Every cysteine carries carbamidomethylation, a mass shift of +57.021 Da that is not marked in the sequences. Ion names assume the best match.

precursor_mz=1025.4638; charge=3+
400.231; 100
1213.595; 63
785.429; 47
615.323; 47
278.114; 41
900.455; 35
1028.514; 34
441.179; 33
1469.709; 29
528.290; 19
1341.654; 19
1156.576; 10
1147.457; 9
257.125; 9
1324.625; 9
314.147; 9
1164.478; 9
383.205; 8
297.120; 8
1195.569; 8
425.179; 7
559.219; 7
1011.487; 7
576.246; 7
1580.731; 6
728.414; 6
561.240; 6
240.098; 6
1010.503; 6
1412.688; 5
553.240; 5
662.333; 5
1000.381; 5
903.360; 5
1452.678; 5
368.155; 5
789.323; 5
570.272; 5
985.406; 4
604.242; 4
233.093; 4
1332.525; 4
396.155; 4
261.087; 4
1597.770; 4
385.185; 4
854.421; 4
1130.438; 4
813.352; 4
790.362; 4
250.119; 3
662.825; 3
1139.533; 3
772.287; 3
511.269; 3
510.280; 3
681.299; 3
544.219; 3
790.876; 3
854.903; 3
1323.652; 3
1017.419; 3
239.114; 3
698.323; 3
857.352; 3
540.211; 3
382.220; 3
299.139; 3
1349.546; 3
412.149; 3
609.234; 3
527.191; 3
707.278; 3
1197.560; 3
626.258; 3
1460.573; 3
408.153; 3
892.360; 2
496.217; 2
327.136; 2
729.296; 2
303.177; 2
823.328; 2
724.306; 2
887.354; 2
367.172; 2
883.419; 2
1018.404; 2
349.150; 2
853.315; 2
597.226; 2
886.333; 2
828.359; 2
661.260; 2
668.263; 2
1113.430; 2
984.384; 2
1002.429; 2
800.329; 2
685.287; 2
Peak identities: 303.177: y2 +QR; 400.231: y3 +P; 528.290: y4 +Q; 615.323: y5 +S; 728.414: y6 +L; 785.429: y7 +G; 900.455: y8 +D; 1028.514: y9 +Q; 1156.576: y10 +Q; 1213.595: y11 +G; 1341.654: y12 +Q; 1412.688: y13 +A; 1469.709: y14 +G; 1597.770: y15 +Q; 278.114: b2 +YN; 441.179: b3 +Y; 604.242: b4 +Y; 661.260: b5 +G; 789.323: b6 +Q; 903.360: b7 +N; 1164.478: b9 +NF; 1349.546: b11 +GQ; 382.220: y3-H2O; 383.205: y3-NH3; 510.280: y4-H2O; 511.269: y4-NH3; 1010.503: y9-H2O; 1011.487: y9-NH3; 570.272: y10-NH3 2+; 1323.652: y12-H2O; 1324.625: y12-NH3; 1452.678: y14-NH3; 1580.731: y15-NH3; 790.876: y15-NH3 2+; 854.421: y16-H2O 2+; 854.903: y16-NH3 2+; 261.087: b2-NH3; 886.333: b7-NH3; 1000.381: b8-NH3; 1147.457: b9-NH3; 1332.525: b11-NH3; 250.119: a2; 576.246: a4; 257.125: int. QQ; 299.139: int. YY-CO; 314.147: int. GQQ; 327.136: int. YY; 349.150: int. YGQ; 385.185: int. QQQ
First choice: YNYYGQNNFGQQQGAQGQQDGLSQPQR (confidence 0.99)
Modifications: none
Molecular formula: C130H188N42O46
Precursor error: +1.1 ppm
Matched intensity: 79%
Backbone bonds with an ion: 22 of 26
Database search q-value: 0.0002
Neutral mass: 3073.370 Da
Order taken from the database: Y1-N2, N8-F9, G10-Q11, Q26-R27

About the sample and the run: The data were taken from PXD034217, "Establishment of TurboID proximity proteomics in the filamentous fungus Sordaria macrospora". Material from Sordaria macrospora was analysed. Recorded for this sample: material: mycelium; medium: Sordaria Westergaard's medium with 50 nM biotin and 40 mg/L arginine; time: 4 days growth; treatment: biotin boost 10 µM, 30 min; extract: biotin affinity purification (Strep-Tactin). Proteolysis: trypsin. For these measurements the instrument was Q Exactive HF. The peak lists were processed by MaxQuant, which moves fragments of known charge to their 1+ m/z.